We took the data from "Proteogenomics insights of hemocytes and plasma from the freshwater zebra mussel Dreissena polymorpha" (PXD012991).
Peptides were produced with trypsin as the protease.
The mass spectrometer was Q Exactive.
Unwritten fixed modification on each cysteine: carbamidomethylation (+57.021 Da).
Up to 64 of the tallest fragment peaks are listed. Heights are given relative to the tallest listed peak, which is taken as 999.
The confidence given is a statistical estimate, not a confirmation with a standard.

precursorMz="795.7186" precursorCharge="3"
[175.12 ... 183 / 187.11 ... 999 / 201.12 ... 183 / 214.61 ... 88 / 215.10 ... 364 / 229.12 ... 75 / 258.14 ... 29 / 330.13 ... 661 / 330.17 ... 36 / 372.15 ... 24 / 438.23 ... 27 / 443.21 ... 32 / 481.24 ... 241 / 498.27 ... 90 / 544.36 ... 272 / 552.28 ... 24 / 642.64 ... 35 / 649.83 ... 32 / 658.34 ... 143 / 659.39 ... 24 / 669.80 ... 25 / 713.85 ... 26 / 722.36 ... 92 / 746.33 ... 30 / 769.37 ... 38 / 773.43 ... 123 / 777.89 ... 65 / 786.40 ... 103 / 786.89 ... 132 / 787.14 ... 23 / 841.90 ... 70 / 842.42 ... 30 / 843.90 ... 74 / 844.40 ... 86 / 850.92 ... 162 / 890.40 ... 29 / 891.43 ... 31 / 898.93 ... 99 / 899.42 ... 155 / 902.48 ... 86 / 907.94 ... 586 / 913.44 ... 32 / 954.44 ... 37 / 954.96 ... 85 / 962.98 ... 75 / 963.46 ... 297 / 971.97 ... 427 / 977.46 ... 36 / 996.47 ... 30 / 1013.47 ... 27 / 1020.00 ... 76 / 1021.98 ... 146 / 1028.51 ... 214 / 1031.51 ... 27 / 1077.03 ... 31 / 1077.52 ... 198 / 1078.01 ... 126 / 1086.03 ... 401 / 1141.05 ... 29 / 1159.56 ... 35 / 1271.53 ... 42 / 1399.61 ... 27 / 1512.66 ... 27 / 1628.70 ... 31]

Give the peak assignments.
y4 (544.36), y5 +D (659.39), y6 +N (773.43), y7 +E (902.48), y8 +E (1031.51), y9 +Q (1159.56), y10^2+ +R (658.34), y11^2+ +Q (722.36), y12^2+ +Q (786.40), y13^2+ +E (850.92), y14^2+ +N (907.94), y15^2+ +Q (971.97), y16^2+ +L (1028.51), y17^2+ +D (1086.03), b2 +DV (215.10), b3 +D (330.13), b4 +L (443.21), y10-17^2+ (649.83), y11-17^2+ (713.85), y12-17^2+ (777.89), y13-18^2+ (841.90), y14-18^2+ (898.93), y14-17^2+ (899.42), y15-18^2+ (962.98), y15-17^2+ (963.46), y16-17^2+ (1020.00), y17-18^2+ (1077.03), y17-17^2+ (1077.52), a2 (187.11), int DL-28 (201.12), int DL (229.12), y12^2+ iso1 (786.89)

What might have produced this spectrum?
  DVDLQNEQQRQEENDQLRK (confidence 99%)

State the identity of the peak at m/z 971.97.
The peak at m/z 971.97 belongs to y15^2+, i.e. the last 15 residues (QNEQQRQEENDQLRK), charge 2+.

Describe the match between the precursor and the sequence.
+1.0 ppm, based on a calculated m/z of 795.7178.

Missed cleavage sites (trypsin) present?
2, located after R10 and R18.